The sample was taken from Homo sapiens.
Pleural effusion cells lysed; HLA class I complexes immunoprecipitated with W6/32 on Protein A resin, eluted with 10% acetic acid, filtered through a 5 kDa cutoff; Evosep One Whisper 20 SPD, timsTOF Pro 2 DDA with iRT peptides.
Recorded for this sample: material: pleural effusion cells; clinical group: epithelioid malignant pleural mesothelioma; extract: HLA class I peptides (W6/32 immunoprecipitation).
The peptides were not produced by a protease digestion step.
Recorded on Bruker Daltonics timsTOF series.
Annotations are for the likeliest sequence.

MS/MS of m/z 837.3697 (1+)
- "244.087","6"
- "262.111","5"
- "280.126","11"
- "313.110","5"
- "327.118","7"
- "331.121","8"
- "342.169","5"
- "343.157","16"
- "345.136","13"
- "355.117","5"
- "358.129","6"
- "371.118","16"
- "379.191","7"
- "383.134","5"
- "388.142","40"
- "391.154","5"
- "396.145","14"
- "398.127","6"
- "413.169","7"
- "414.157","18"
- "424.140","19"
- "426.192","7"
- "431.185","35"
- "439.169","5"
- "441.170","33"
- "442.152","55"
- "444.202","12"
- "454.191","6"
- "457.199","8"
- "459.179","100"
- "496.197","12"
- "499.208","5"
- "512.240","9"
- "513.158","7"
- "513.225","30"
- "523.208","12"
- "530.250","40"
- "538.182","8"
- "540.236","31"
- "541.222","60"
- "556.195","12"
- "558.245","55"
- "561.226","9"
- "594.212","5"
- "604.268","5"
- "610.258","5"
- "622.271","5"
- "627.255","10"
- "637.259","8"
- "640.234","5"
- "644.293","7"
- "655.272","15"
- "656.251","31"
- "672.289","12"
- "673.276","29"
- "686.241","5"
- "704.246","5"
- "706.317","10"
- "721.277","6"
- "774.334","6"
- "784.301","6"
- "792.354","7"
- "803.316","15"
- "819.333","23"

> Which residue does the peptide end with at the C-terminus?
Phenylalanine (F)

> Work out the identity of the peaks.
y2 at 280.126; y3 at 379.191; y6 at 622.271; b3 at 331.121; b4 at 388.142; b5 at 459.179; b6 at 558.245; b7 at 672.289; y2-H2O at 262.111; y6-H2O at 604.268; b4-NH3 at 371.118; b5-H2O at 441.170; b5-NH3 at 442.152; b6-H2O at 540.236; b6-NH3 at 541.222; a5 at 431.185; a6 at 530.250; a7 at 644.293; int. DGA at 244.087; int. GAVN at 342.169; int. DGAV at 343.157; int. TDGA at 345.136

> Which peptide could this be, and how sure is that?
NTDGAVNF
ID confidence: very high, 99%
Other contenders: n/a

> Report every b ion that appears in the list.
b3, b4, b5, b6 and b7.

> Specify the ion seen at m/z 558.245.
The peak at m/z 558.245 is the ion b6, which here means the first 6 residues (NTDGAV), charge 1+.